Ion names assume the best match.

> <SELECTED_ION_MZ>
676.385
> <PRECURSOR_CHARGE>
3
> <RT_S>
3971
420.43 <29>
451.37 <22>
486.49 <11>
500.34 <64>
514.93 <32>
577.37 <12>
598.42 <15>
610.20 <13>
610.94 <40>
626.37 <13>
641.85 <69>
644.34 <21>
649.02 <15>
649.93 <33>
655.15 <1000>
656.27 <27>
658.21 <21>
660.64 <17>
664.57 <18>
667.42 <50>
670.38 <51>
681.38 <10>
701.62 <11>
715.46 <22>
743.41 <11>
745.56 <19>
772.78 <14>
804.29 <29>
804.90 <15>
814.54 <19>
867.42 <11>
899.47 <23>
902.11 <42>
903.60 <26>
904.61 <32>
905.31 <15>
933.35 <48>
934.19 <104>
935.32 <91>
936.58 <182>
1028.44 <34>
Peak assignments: 420.43 b1, 451.37 y1, 500.34 b3²⁺, 514.93 y6²⁺, 641.85 b6²⁺, 715.46 b7²⁺, 1028.44 y6
Suggested sequence: [+304.2071]-DK[+304.2071]FPGEFM[+15.9949]K[+304.2071] (fairly confident)
Modifications: a TMTpro tag on the N-terminus, a TMTpro tag on K2, oxidation on M8 and a TMTpro tag on K9 | Formula: C75[13C]21H150N14[15N]6O24S | Monoisotopic mass: 2026.1379 Da | Bonds covered: 5 of 8 | Protein match: FACT complex subunit SPT16 (SUPT16H, Q9Y5B9) | Residues: 140-148 | Protein's organism: Homo sapiens

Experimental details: The sample under study is from Homo sapiens. The study maps ERK-dependent protein and phosphosite changes in KRAS mutant pancreatic cancer cell lines treated with the selective ERK1/2 inhibitor SCH772984 or DMSO for 1 and 24 h. Each cell line forms one TMTpro 16-plex set (quadruplicates per condition and time), fractionated by high-pH reversed phase and analysed for global proteome and Fe-NTA/TiO2-enriched phosphoproteome. The sample: material: cultured cells; health: pancreatic ductal adenocarcinoma (KRAS mutant); extract: total peptides (global proteome); multiplexed conditions: SCH772984 1 uM vs vehicle (DMSO), 1 h and 24 h; fraction: 16. Peptides were generated by digestion with trypsin. The instrument was Orbitrap Fusion Lumos, and the fragmentation method was CID. Fragment tolerance: 0.5 m/z.